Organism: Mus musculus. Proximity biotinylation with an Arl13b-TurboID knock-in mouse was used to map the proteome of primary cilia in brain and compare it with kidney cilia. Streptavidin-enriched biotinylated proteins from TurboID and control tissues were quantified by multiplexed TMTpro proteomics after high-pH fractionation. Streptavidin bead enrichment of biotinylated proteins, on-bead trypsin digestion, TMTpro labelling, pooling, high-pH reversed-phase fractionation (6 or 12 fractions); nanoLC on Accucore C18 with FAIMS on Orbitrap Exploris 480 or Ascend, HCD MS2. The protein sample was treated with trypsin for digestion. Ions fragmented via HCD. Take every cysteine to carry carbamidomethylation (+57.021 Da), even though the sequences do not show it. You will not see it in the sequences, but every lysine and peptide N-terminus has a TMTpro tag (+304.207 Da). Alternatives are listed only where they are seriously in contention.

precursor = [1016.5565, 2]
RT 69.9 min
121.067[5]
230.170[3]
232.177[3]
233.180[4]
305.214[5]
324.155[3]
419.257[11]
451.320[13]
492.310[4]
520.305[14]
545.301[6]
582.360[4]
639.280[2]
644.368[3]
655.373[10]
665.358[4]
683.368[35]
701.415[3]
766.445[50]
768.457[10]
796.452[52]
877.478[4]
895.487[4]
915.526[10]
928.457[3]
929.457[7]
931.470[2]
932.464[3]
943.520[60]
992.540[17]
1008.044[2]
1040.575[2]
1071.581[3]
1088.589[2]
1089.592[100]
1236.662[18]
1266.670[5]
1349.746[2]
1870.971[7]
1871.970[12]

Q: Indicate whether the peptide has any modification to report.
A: No modifications to list.

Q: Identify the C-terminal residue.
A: Lysine, i.e. K.

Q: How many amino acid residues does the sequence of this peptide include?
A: 12 residues in total.

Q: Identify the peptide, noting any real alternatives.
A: NTYIFPPEPSMK - very strong

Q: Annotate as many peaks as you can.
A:
1089.592  y7
943.520  b5
796.452  b4
766.445  y4
683.368  b3
1236.662  y8
992.540  y6
520.305  b2
451.320  y1
419.257  b1
915.526  a5
655.373  a3
768.457  a4
545.301  y7²⁺
1266.670  b8
305.214  tag ion
582.360  y2
492.310  a2
877.478  y5-H2O
895.487  y5
665.358  b3-H2O
324.155  internal PPE
1071.581  y7-H2O
639.280  internal PPEPSM
1040.575  b6
1349.746  y9
1008.044  precursor-NH3²⁺

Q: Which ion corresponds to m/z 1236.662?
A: The annotation at m/z 1236.662 is y8, which stands for the last 8 residues (FPPEPSMK), charge 1+.

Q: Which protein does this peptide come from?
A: Methylmalonyl-CoA mutase, mitochondrial (Mmut, P16332), residues 227 to 238.